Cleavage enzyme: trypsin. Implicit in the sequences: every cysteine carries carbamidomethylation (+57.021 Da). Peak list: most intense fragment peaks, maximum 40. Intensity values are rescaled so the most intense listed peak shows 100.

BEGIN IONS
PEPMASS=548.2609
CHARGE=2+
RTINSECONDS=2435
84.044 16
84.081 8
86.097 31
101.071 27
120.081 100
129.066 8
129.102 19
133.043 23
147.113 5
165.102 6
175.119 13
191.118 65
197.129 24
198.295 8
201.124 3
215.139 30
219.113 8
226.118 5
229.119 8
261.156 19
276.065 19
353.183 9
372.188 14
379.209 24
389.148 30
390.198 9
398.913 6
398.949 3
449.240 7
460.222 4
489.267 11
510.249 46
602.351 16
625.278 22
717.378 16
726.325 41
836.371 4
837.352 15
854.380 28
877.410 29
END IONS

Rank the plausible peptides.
{"AFCDLVENK": "confident"}

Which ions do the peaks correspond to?
147.113 y1; 261.156 y2; 390.198 y3; 489.267 y4; 602.351 y5; 717.378 y6; 877.410 y7; 219.113 b2; 129.102 y1-H2O; 372.188 y3-H2O; 191.118 a2; 201.124 int. DL-CO; 229.119 int. DL; 276.065 int. CD; 389.148 int. CDL; 84.044 E-H2O immonium; 84.081 K-NH3 immonium; 86.097 L/I immonium; 120.081 F immonium; 133.043 C(cam) immonium

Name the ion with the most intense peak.
m/z 120.081 is due to F immonium, that is, the immonium ion of phenylalanine.

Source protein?
Staphylococcal nuclease domain-containing protein (A0A5K4F452), residues 912 to 920.

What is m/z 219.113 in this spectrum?
m/z 219.113: b2, the first 2 residues (AF), charge 1+.